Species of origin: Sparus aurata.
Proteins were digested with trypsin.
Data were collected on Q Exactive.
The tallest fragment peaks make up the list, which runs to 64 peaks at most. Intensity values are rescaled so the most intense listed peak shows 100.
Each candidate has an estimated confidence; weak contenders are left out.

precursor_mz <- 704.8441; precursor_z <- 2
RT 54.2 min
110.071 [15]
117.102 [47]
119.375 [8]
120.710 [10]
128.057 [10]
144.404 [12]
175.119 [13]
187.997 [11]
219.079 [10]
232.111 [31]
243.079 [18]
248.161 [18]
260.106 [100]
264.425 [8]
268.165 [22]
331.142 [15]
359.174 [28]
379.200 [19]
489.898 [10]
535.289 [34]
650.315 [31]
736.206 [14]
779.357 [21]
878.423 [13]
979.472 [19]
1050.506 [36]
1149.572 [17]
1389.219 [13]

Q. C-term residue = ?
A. K (lysine).

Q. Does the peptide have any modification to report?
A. Yes, the peptide carries carbamidomethylation on C2 and deamidation on N8.

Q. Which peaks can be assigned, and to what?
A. 248.16 y2; 379.20 y3; 535.29 y5; 650.32 y6; 779.36 y7; 878.42 y8; 979.47 y9; 1050.51 y10; 1149.57 y11; 260.11 b2; 359.17 b3; 232.11 a2; 331.14 int C(+57.02)VA

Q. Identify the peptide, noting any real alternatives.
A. VC(+57.02)VATVEN(+0.98)GVMTK
Chance of being right: 99%

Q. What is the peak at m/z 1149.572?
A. For m/z 1149.572, the assignment is y11: the last 11 residues (VATVENGVMTK), charge 1+.

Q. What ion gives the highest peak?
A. The peak at m/z 260.106 belongs to b2, i.e. the first 2 residues (VC), charge 1+.

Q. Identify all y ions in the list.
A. y2, y3, y5, y6, y7, y8, y9, y10 and y11.